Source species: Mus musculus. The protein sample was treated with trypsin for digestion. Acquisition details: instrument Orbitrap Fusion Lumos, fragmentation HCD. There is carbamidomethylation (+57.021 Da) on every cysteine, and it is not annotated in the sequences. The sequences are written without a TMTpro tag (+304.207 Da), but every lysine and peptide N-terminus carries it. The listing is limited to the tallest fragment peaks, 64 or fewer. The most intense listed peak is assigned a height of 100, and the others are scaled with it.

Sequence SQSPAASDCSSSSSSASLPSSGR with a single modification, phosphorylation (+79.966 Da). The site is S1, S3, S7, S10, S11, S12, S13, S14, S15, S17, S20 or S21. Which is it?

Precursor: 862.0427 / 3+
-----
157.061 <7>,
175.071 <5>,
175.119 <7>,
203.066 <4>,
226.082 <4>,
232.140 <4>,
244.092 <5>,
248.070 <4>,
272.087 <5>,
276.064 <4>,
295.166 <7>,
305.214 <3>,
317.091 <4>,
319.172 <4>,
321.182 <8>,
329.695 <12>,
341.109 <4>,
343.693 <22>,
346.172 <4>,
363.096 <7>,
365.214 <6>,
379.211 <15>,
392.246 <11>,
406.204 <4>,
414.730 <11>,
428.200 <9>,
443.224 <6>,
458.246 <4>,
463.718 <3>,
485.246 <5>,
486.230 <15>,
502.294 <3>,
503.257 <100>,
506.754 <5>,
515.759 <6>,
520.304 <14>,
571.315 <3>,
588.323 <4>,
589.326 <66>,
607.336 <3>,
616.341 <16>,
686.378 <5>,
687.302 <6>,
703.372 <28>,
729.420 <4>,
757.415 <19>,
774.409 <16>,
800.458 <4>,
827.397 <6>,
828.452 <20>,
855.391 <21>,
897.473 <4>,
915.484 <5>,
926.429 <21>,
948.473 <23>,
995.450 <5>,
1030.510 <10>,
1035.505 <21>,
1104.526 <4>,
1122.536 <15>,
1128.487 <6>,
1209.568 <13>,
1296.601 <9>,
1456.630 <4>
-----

The ions b1 at 392.246 and b2 at 520.304 fit S3 and not S1. The ion evidence from b3 at 687.302, b5 at 855.391 and b6 at 926.429 matches a modified S3 and not a modification on S7. For b5 at 855.391, b6 at 926.429 and y14 at 1296.601, S3 gives a match and placement on S10 gives none. The modified site is S3, giving SQS[Phospho]PAASDCSSSSSSASLPSSGR.

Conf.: near certain, 99%
Assignments: 157.061 (int. SS-18); 175.071 (int. SS); 175.119 (y1); 203.066 (int. SD); 232.140 (y2); 248.070 (int. CS); 276.064 (int. DC); 305.214 (tag ion); 319.172 (y3); 363.096 (int. SDC); 392.246 (b1); 406.204 (y4); 485.246 (y5-18); 486.230 (y5-17); 502.294 (b2-18); 503.257 (y5); 520.304 (b2); 589.326 (b3-98); 616.341 (y6); 686.378 (b4-98); 687.302 (b3); 703.372 (y7); 757.415 (b5-98); 774.409 (y8); 827.397 (a5); 828.452 (b6-98); 855.391 (b5); 915.484 (b7-98); 926.429 (b6); 948.473 (y10); 995.450 (b7-18); 1030.510 (b8-98); 1035.505 (y11); 1104.526 (y12-18); 1122.536 (y12); 1128.487 (b8); 1209.568 (y13); 1296.601 (y14); 1456.630 (y15)